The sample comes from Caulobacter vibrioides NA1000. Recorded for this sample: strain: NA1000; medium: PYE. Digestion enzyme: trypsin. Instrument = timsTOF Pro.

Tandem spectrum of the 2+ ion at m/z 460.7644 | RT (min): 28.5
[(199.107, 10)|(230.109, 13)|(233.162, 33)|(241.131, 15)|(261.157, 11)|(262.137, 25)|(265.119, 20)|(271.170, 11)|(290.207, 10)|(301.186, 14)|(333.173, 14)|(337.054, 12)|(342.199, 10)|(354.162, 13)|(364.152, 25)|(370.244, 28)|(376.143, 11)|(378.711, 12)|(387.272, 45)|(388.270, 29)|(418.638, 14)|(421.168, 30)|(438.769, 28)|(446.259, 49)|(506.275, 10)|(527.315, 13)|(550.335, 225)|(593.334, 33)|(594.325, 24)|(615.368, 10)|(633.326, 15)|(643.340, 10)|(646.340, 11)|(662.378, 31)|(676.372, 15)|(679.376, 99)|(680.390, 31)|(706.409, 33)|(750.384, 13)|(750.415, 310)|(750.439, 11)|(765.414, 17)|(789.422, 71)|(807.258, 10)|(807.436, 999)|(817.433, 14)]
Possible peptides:
#1 IGAEYVLR, 99%
Mods: none; Molecular formula: C42H69N11O12; Mass error: +1.7 ppm; Share of listed intensity explained: 73%; Protein: Ubiquinone biosynthesis O-methyltransferase (ubiG, B8H209); Taxon: Caulobacter vibrioides; Observed mass: 919.514 Da
Peak annotations: internal-AEY at 364.152 | y(3)-NH3 at 370.244 | y(3) at 387.272 | y(4) at 550.335 | b(6) at 633.326 | y(5) at 679.376 | y(6) at 750.415 | y(7)-H2O at 789.422 | y(7) at 807.436